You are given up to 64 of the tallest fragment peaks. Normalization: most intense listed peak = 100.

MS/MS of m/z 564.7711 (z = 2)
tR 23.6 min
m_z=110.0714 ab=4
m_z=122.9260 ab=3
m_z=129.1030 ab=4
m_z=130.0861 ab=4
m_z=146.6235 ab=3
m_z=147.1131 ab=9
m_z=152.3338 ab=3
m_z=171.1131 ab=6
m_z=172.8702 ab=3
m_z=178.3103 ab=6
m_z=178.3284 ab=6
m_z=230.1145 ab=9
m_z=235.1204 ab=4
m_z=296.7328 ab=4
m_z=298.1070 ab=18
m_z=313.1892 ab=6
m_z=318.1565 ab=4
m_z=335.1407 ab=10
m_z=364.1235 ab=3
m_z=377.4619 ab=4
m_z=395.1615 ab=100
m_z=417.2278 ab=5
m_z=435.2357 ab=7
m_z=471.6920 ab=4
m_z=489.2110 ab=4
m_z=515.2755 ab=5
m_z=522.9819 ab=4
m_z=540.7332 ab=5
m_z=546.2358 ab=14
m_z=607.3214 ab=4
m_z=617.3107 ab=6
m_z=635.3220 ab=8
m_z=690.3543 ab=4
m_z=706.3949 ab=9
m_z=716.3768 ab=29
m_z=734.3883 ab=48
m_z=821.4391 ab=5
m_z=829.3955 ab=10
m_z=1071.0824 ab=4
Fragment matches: 110.0714 imm. H, 129.1030 y1-H2O, 130.0861 y1-NH3, 147.1131 y1, 171.1131 b2, 235.1204 int PH, 298.1070 y2, 318.1565 b6^2, 395.1615 y3, 435.2357 int PHTV, 607.3214 a6, 617.3107 b6-H2O, 635.3220 b6, 706.3949 a7, 716.3768 b7-H2O, 734.3883 b7, 829.3955 y7
ID: LGEPHTVPC(triox)K
Confidence: 0.90
Elemental formula: C47H77N13O17S
Calculated monoisotopic mass: 1127.5281 Da
Precursor mass error: -0.4 ppm
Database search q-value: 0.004
Source protein: Small ribosomal subunit protein uS5 (FGENESH: predicted gene_3.548, A0A061AXW8)
Location: 151-160
Species: Rhodotorula toruloides
Precursor neutral mass: 1127.528 Da
Stretches of unproven order: L1-G2, P4-T6

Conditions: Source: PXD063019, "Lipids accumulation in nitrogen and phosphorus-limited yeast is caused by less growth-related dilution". The study covers Yarrowia lipolytica and Rhodotorula toruloides. The digestion used trypsin. Fragmentation method: HCD.